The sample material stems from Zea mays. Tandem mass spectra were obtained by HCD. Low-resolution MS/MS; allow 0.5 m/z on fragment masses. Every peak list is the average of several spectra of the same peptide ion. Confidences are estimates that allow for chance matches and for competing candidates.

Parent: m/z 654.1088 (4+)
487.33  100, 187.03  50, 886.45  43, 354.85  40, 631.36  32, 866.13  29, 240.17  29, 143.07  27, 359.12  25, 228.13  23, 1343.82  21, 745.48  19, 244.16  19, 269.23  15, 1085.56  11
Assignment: SGYPILIVAEDIEQEALATLVVNR (0.60); or something unlisted (0.40)
Fragment ions: 487.33 -> y4, 244.16 -> y4++, 1085.56 -> y10, 886.45 -> y16++, 631.36 -> b6